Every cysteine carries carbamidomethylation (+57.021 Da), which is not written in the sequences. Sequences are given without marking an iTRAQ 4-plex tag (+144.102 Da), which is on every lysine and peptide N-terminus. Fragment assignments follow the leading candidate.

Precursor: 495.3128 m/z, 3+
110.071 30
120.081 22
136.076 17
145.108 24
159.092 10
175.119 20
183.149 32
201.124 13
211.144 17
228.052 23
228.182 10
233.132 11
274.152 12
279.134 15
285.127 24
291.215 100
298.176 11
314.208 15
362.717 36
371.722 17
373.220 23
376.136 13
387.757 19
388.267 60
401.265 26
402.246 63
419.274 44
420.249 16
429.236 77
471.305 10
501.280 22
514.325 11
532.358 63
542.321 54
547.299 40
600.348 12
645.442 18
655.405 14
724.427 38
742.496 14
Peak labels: {"110.07": "imm(H)", "120.08": "imm(F)", "145.11": "intact tag", "183.15": "int(PL-CO)", "201.12": "int(IS)", "211.14": "int(PL)", "291.22": "y1", "298.18": "int(ISP)", "314.21": "int(LIS)", "362.72": "b5-H2O 2+", "371.72": "b5 2+", "401.27": "y2-H2O", "402.25": "y2-NH3", "419.27": "y2", "420.25": "b6 2+", "429.24": "b2", "514.33": "a3", "532.36": "y3", "542.32": "b3", "645.44": "y4", "655.41": "b4", "724.43": "b5-H2O", "742.50": "y5"}
Sequence: FHLISPLIQK - very strong
Chemical formula: C66[13C]6H118N16[15N]2O15; Calculated monoisotopic mass: 1482.9166 Da; Precursor mass error: -0.0 ppm; Intensity explained: 69%; Bonds covered: 8 of 9; Organism: Mus musculus

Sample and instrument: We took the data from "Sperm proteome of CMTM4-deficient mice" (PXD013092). Sampled organism(s): Mus musculus. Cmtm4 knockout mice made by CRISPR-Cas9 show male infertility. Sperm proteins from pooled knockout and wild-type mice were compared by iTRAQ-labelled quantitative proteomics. Sample details: material: sperm; itraq mix: Cmtm4 knockout and wild type. The proteins underwent trypsin digestion. Note that the instrument was Q Exactive.